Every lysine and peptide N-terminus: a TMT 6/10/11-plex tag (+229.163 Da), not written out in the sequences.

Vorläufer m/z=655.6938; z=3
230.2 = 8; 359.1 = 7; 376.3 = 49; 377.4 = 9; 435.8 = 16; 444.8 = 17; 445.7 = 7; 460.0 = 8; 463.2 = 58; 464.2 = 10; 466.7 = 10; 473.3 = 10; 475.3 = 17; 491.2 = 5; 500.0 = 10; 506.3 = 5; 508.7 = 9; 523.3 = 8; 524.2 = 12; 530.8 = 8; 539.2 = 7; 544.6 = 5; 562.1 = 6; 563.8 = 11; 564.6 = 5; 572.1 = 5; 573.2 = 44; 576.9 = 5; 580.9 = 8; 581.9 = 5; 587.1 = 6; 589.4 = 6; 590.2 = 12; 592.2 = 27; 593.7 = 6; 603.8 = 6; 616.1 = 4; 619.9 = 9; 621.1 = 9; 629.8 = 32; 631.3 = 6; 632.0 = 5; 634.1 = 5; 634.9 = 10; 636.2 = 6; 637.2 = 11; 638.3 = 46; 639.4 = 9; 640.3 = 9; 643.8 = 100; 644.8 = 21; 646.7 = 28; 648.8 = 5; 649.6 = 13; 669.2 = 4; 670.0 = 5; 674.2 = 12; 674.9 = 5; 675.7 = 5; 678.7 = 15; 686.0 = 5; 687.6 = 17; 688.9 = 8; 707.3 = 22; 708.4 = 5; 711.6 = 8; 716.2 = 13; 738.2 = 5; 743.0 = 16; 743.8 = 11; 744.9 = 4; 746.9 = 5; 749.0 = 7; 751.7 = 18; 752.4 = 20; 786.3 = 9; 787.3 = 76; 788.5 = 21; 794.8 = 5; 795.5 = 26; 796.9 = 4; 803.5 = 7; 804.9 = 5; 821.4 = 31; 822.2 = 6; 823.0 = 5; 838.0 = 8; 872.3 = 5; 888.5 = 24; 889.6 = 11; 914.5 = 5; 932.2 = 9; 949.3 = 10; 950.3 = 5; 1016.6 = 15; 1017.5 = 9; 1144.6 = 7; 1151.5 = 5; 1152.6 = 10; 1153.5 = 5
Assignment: MVLTLTQQNDESK - 99%
Molecular formula: C78[13C]8H147N19[15N]2O28S; Precursor error: -3.0 ppm; Explained intensity: 49%; Source protein: Pericentriolar material 1 protein (PCM1, Q15154); Protein positions: 1627-1639; Species: Homo sapiens; Neutral mass: 1964.060 Da
Peak annotations:
376.3,y1
377.4,y1 13C
435.8,b6-H2O++
444.8,b6++
463.2,y2
464.2,y2 13C
475.3,y6++
500.0,b7-H2O++
508.7,b7++
539.2,y7++
563.8,b8-H2O++
573.2,b8++ or b3
590.2,y8++
592.2,y3
629.8,b9++
649.6,p-H2O+++
687.6,b10++
707.3,y4
708.4,y4 13C
743.0,b11-H2O++
787.3,b5
788.5,b5 13C
795.5,b12++
821.4,y5
822.2,y5 13C
888.5,b6
889.6,b6 13C
949.3,y6
950.3,y6 13C
1016.6,b7
1017.5,b7 13C
1144.6,b8

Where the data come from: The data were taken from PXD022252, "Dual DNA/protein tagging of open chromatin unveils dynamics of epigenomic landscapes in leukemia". Source species: Homo sapiens. Sample details: material: nuclear lysate; extract: streptavidin enrichment of biotin-tagged chromatin proteins. Peptides were generated by digestion with trypsin. Acquisition details: instrument LTQ Orbitrap, fragmentation CID. The fragment scans are low resolution (about ±0.5 m/z).